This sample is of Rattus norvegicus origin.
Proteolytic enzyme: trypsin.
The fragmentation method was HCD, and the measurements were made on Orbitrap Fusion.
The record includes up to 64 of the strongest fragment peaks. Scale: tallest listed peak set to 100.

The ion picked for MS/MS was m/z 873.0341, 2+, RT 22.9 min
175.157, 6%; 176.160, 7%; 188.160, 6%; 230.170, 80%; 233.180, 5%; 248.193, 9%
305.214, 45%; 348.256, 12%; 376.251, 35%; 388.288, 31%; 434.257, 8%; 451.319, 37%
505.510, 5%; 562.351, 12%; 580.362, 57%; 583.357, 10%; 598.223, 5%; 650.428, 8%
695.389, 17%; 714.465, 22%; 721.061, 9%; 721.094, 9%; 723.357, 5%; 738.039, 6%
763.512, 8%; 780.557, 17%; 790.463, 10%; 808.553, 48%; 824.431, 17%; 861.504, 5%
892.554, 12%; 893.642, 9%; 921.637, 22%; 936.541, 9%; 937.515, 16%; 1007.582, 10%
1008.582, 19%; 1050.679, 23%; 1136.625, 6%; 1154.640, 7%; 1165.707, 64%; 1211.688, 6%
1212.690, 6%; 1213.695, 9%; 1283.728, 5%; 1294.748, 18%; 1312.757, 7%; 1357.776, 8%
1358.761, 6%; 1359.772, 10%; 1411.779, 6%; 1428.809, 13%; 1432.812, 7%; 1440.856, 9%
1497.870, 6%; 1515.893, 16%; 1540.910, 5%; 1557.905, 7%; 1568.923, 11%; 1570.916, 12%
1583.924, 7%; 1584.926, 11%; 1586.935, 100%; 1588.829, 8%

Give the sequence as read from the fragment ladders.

Precursor neutral mass is 1744.054 Da (m/z 873.0341, charge state 2+).

y series, C-terminal residue first, counted from water plus a proton (19.018):
y1 451.319: +432.301 = K(+304.21)
y2 580.362: +129.043 = E
y3 695.389: +115.027 = D
y4 824.431: +129.042 = E
y5 937.515: +113.084 = L/I
Last y ion to whole peptide (MH+): 807.55 = maybe A + K(+304.21), after taking off the terminal +304.21; order not shown

Starting from a proton (1.007), the b series reads from the N-terminus:
b1 376.251: +375.244 = A with the terminal +304.21
b2 808.553: +432.302 = K(+304.21)
b3 921.637: +113.084 = L/I
b4 1050.679: +129.042 = E
b5 1165.707: +115.028 = D
b6 1294.748: +129.041 = E
Last b -> MH+ - H2O (whole peptide): 432.30 = K(+304.21)

Matched to [TMTpro]-AK[TMTpro]IEDEK[TMTpro], 1744.055 Da calc. The ladders do not distinguish L from I.

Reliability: confident, 98%
Ion assignments:
451.319	y1
580.362	y2
695.389	y3
824.431	y4
937.515	y5
376.251	b1
808.553	b2
921.637	b3
1050.679	b4
1165.707	b5
583.357	b5(2+)
1294.748	b6
562.351	y2-H2O
348.256	a1
780.557	a2
893.642	a3
790.463	internal K[TMTpro]IED
305.214	whole tag